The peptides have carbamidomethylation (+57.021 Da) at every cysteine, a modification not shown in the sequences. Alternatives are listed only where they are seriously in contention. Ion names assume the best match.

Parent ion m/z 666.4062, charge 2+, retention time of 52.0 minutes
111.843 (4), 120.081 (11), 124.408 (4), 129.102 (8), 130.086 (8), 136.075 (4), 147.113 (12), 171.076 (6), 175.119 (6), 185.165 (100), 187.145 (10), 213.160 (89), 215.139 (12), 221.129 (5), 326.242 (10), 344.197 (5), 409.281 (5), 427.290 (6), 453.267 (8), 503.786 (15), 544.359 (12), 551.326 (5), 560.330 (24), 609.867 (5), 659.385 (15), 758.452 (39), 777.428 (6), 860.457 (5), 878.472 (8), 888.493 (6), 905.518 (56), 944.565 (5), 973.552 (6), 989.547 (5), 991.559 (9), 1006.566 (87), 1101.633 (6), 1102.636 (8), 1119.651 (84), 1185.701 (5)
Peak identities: {"y1": 147.113, "y4": 544.359, "y5": 659.385, "y6": 758.452, "y7": 905.518, "y7²⁺": 453.267, "y8": 1006.566, "y8²⁺": 503.786, "y9": 1119.651, "y9²⁺": 560.330, "y10²⁺": 609.867, "b2": 213.160, "b3": 326.242, "b4": 427.290, "b8": 944.565, "b10": 1185.701, "y1-H2O": 129.102, "y1-NH3": 130.086, "y7-NH3": 888.493, "y8-NH3": 989.547, "y9-H2O": 1101.633, "y9-NH3": 1102.636, "y9-H2O²⁺": 551.326, "b4-H2O": 409.281, "a2": 185.165, "int LT-CO": 187.145, "int LT": 215.139, "Imm-F": 120.081}
Assignment: LVLTFVDRLQK - confident
Modifications: none | Intensity explained: 91% | Bonds covered: 9 of 10 | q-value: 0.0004 | Taxon: Homo sapiens

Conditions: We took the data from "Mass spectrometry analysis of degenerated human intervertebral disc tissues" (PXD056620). Species: Homo sapiens. Protein cleavage by trypsin. Acquisition: HCD on Q Exactive HF.